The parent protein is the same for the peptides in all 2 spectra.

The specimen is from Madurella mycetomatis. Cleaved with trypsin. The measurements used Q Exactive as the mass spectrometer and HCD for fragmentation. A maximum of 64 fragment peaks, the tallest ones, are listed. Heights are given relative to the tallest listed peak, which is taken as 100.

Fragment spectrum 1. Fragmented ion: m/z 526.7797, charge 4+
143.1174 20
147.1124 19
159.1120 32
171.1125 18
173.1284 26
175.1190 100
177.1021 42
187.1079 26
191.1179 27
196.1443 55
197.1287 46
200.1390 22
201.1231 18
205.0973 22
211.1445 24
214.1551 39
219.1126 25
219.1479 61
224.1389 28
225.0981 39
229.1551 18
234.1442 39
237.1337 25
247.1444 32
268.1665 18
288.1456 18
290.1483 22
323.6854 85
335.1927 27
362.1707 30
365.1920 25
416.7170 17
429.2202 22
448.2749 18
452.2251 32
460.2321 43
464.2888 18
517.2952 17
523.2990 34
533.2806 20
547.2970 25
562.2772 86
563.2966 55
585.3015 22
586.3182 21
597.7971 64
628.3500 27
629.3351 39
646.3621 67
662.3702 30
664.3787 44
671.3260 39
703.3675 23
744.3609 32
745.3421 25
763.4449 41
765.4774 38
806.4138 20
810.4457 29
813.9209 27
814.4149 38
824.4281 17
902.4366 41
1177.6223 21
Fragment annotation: y1 = 175.1190, y2 = 290.1483, y5 = 646.3621, y5(2+) = 323.6854, y7(2+) = 416.7170, y8(2+) = 460.2321, y10(2+) = 562.2772, y11(2+) = 597.7971, y12(2+) = 671.3260, y15(2+) = 813.9209, b2 = 171.1125, b7 = 664.3787, b8 = 763.4449, y3-17 = 429.2202, y5-18 = 628.3500, y5-17 = 629.3351, y6-17 = 744.3609, y7-18 = 814.4149, y8-17 = 902.4366, b3-18 = 224.1389, b6-18 = 547.2970, a2 = 143.1174, a3 = 214.1551, int(SV-28) = 159.1120, int(SL-28) = 173.1284, int(GF-28) = 177.1021, int(SV) = 187.1079, int(FA-28) = 191.1179, int(SL) = 201.1231, int(GF) = 205.0973, int(FA) = 219.1126, int(VF-28) = 219.1479, int(HS) = 225.0981, int(VH) = 237.1337, int(VF) = 247.1444, int(GAVH) = 365.1920
Best match: IGAVHSVVFAGFSADSLRDR
Probability: 99%

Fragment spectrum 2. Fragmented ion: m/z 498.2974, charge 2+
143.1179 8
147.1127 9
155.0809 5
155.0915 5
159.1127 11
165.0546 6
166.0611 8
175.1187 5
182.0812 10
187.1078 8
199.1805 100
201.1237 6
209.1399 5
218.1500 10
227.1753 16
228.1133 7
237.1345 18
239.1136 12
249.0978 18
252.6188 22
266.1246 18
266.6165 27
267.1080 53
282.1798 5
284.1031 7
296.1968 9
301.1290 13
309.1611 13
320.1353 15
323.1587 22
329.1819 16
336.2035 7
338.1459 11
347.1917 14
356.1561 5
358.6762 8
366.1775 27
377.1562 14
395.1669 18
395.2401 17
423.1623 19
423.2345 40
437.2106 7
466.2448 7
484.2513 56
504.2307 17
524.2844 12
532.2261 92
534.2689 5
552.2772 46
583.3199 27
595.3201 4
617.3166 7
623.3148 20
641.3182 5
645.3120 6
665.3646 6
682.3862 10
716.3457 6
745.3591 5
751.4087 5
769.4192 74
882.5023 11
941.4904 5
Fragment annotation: y1 = 147.1127, y2 = 218.1500, y3 = 347.1917, y4 = 484.2513, y5 = 583.3199, y6 = 682.3862, y7 = 769.4192, y8 = 882.5023, b2 = 227.1753, y2-17 = 201.1237, y3-18 = 329.1819, y4-18 = 466.2448, y6-17 = 665.3646, y7-18 = 751.4087, b3-18 = 296.1968, a2 = 199.1805, int(HEA-18) = 320.1353, int(VVH) = 336.2035, int(HEA) = 338.1459, int(VHE) = 366.1775, int(SVVH) = 423.2345, int(VHEA) = 437.2106
Best match: IISVVHEAK
Probability: 99%

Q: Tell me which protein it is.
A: Acetyl-coenzyme A synthetase (MMYC01_200730, A0A175WGR3).

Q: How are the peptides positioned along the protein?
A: IGAVHSVVFAGFSADSLRDR (163-182), IISVVHEAK (648-656).

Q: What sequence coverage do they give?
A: 29 of the 658 residues, or 4%.